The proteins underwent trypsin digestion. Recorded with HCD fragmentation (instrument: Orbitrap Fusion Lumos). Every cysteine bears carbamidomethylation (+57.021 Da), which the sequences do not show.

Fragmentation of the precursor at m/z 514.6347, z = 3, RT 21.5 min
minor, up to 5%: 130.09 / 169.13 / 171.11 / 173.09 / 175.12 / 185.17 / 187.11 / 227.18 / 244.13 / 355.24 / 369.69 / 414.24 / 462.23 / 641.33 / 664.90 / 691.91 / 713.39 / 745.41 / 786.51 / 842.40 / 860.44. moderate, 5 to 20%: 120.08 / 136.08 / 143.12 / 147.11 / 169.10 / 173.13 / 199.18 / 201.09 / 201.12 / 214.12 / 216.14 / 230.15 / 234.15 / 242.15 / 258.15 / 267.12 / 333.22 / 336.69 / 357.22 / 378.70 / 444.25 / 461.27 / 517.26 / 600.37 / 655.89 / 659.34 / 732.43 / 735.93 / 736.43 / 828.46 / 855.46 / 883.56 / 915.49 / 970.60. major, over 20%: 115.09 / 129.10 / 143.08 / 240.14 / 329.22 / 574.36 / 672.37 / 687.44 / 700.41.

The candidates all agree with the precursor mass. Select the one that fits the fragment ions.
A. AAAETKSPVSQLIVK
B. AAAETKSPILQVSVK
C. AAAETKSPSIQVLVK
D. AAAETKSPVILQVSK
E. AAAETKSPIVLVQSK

Option D. Matches (b and y ions) = 14 for A, 13 for B, 12 for C, 18 for D and 15 for E.

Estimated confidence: confident, 99%
Ion assignments:
115.09	a2
129.10	y1-H2O
687.44	y6
700.41	y13^2
574.36	y5
143.08	b2
883.56	y8
970.60	y9
461.27	y4
230.15	int. TK
855.46	b9
234.15	y2
333.22	y3
659.34	b7
199.18	int. IL-CO
147.11	y1
201.09	int. AE
600.37	y11^2
736.43	y14^2+i
735.93	y14^2
216.14	y2-H2O
242.15	int. LQ
214.12	b3
378.70	b8^2
444.25	y4-NH3
655.89	y12-H2O^2
169.10	int. VS-H2O
664.90	y12^2
414.24	int. TKSP
355.24	int. ILQ
187.11	int. VS
130.09	y1-NH3
227.18	int. IL
369.69	b8-H2O^2
173.09	int. AE-CO
641.33	b7-H2O
786.51	y7